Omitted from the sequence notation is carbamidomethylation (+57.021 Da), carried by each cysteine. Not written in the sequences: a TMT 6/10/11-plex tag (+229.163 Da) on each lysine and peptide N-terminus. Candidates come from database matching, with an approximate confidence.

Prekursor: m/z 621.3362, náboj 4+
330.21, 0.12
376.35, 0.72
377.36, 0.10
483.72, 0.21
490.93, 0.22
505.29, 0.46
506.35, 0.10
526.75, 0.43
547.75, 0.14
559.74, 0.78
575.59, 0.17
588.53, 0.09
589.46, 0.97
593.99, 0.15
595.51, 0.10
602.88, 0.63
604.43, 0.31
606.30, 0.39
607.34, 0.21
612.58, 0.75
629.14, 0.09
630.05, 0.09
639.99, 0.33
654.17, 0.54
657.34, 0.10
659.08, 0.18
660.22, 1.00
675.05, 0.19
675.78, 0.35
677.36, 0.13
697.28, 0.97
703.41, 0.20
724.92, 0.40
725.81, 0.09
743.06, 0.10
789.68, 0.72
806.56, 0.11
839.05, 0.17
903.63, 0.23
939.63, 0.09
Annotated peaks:
ion	m/z
y1	376.35
y2	505.29
y3	606.30
y4	677.36
y5	806.56
y9^2	602.88
b7^2	490.93
b8^2	547.75
b9^2	604.43
b10^2	639.99
b11^2	675.78
b12^2	724.92
b13^2	789.68
b14^2	839.05
b15^2	903.63
y12-H2O^2	743.06
b9-H2O^2	595.51
y1 13C	377.36
y2 13C	506.35
Suggested sequence: LHNDDGVNLAAVEVEATEK
Chance of being right: 99%
Molecular formula: C101[13C]8H178N26[15N]2O37
Monoisotopic mass: 2481.3117 Da
Intensity explained: 43%
Bonds covered: 12 of 18
Observed mass: 2481.316 Da
Order not shown by the fragments: L1-V7

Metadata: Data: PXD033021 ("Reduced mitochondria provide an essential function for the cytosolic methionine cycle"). Source species: Paratrimastix pyriformis. Recorded for this sample: material: cells; tmt channels: differential centrifugation subcellular fractions (LOPIT). The digest was prepared with trypsin. MS2 spectra: CID, acquired on Orbitrap Fusion. MS2 resolution: low (0.5 m/z tolerance).